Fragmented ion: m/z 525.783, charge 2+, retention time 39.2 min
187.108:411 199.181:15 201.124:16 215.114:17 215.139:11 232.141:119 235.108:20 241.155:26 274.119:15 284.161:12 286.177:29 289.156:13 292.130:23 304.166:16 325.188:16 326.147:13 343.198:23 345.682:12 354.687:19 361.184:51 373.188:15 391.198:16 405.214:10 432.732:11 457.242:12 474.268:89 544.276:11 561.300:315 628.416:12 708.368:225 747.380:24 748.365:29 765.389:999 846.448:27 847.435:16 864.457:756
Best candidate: SVVGFSLEGR
Conf.: very high, 99%
Formula: C46H75N13O15
Monoisotopic mass: 1049.5506 Da
Protein match: Aminomethyltransferase (gcvT, Q8KBJ9)
Position in protein: 283-292
Neutral mass: 1049.551 Da
Order not fixed by the main ion series: S1-V2, G9-R10
Peaks accounted for: 765.389 -> y(7), 864.457 -> y(8), 187.108 -> b(2), 561.300 -> y(5), 708.368 -> y(6), 232.141 -> y(2), 474.268 -> y(4), 361.184 -> y(3), 286.177 -> b(3), 748.365 -> y(7)-NH3, 846.448 -> y(8)-H2O, 747.380 -> y(7)-H2O, 292.130 -> GFS internal, 343.198 -> b(4), 235.108 -> FS internal, 354.687 -> y(6)++, 215.114 -> y(2)-NH3, 391.198 -> VGFS internal, 325.188 -> b(4)-H2O, 304.166 -> VGF internal, 847.435 -> y(8)-NH3, 201.124 -> SL internal, 274.119 -> GFS-H2O internal, 457.242 -> y(4)-NH3, 345.682 -> y(6)-H2O++, 432.732 -> y(8)++, 544.276 -> y(5)-NH3, 405.214 -> GFSL internal

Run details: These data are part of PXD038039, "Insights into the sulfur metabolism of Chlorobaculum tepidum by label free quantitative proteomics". The sample under study is from Chlorobaculum tepidum TLS. Conditions of this sample: material: extracellular sulfur globules; time: 20 hours post incubation. Proteins were digested with trypsin. Fragmentation: HCD.